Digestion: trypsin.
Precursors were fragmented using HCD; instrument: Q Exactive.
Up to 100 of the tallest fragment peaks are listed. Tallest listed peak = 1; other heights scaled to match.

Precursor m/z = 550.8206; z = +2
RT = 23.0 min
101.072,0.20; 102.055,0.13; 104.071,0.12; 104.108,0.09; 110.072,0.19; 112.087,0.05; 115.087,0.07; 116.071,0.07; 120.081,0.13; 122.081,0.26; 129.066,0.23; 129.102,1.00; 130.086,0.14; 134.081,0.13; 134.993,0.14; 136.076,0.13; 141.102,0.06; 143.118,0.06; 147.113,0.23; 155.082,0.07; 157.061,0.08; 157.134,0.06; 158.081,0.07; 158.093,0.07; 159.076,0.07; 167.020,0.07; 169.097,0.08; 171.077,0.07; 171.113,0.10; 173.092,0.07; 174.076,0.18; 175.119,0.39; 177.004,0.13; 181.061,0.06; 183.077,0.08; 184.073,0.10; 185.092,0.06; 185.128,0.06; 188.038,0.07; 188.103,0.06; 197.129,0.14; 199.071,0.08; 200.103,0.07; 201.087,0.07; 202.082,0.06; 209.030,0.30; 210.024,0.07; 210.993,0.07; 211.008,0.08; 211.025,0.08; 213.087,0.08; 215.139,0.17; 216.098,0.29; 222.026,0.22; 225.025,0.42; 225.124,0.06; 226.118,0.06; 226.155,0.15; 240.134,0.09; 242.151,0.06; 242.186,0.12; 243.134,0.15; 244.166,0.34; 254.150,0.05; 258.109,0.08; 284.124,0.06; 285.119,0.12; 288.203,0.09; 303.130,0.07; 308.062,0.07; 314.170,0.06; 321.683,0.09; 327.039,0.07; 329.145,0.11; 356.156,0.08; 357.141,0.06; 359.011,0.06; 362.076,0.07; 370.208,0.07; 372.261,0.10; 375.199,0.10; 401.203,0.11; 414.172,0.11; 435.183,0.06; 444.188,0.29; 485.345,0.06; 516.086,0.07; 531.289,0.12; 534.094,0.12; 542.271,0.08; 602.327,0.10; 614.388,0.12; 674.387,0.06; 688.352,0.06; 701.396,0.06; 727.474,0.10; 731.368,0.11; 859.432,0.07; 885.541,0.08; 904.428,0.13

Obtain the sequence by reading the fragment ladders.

The uncharged mass of the precursor at m/z 550.8206 (2+) is 1099.627 Da.

y ions: C-terminus first, starting mass water plus a proton (19.018):
y1 147.113: +128.095 = K
y2 244.166: +97.053 = P
y3 372.261: +128.095 = K
y4 485.345: +113.084 = L/I
y5 614.388: +129.043 = E
y6 727.474: +113.086 = L/I
y8 885.541: +158.067 = a gap, perhaps A + S, or G + T
Delta (MH+ - last y): 215.09 = a gap, perhaps N + T, or Q + S

b fragments, read from the N-terminus, starting with one proton (1.007):
b2 216.098: +215.091 = a gap, perhaps N + T, or Q + S
b3 303.130: +87.032 = S

The complement of y 727.474 lies 71.04 from b 303.130: A

That gives <gap 215.091>SALELKPK; these steps do not settle the rest. L = Leu or Ile.

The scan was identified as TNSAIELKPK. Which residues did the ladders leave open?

The gap of 215.091 is TN, calculated 215.091.
The whole peptide comes to 1099.624 Da, against 1099.627 measured.

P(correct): 0.99
Peak labels:
| m/z | ion |
|---|---|
| 102.055 | immonium E |
| 129.102 | y1-H2O |
| 130.086 | y1-NH3 |
| 147.113 | y1 |
| 188.103 | a2 |
| 199.071 | b2-NH3 |
| 216.098 | b2 |
| 226.155 | y2-H2O |
| 244.166 | y2 |
| 285.119 | b3-H2O |
| 303.130 | b3 |
| 356.156 | b4-H2O |
| 357.141 | b4-NH3 |
| 372.261 | y3 |
| 485.345 | y4 |
| 614.388 | y5 |
| 727.474 | y6 |
| 885.541 | y8 |